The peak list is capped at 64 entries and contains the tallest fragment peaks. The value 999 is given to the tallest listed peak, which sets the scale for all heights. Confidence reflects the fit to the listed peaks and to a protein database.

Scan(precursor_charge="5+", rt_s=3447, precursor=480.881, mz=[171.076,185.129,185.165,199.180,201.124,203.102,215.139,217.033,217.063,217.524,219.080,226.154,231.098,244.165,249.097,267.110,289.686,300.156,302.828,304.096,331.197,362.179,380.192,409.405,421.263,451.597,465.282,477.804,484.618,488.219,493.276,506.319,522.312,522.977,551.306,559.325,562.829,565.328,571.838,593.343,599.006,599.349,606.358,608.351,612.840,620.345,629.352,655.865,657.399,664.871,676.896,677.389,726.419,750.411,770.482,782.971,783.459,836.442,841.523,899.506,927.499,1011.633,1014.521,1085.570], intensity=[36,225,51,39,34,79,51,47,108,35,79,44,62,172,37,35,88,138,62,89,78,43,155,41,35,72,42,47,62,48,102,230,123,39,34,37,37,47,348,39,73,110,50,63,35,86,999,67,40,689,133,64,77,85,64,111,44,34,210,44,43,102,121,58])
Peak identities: 380.19 = b3 | 676.90 = y11++ | 522.31 = y13+++ | 782.97 = y13++ | 599.35 = y10-H2O++ | 493.28 = b4 | 726.42 = y12++ | 599.01 = y15+++ | 451.60 = y11+++ | 608.35 = y10++ | 484.62 = y12+++ | 215.14 = a2 | 606.36 = b5 | 565.33 = y14+++ | 362.18 = b3-H2O | 465.28 = a4 | 593.34 = b10++ | 836.44 = b7
Peptide: LEHLITELVHQRDVTRSLIK [strong, 90%]
Mods: none | Theoretical neutral mass: 2399.3649 Da | Bonds covered: 8 of 19 | Taxon: Mus musculus | Order not fixed by the main ion series: L1-H3, Q11-K20
Probable second peptide in the scan: LADMGIAIRVASPK, charge 3, m/z 481.28; its peaks: 185.13 = b2 | 244.17 = y2 | 300.16 = b3 | 331.20 = y3 | 488.22 = b5 | 657.40 = y6 | 770.48 = y7 | 841.52 = y8 | 1011.63 = y10

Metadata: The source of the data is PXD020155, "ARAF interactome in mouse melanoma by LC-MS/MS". Sample organism: Mus musculus. Experimental condition: strain: NRAS-mutated mouse melanoma cells; material: cultured melanoma cells; medium: HAM F-12 with 10% fetal bovine serum; extract: anti-ARAF immunoprecipitation, on-bead tryptic digest. Proteolytic enzyme: trypsin. The spectra come from Q Exactive HF-X, and fragmentation was by HCD.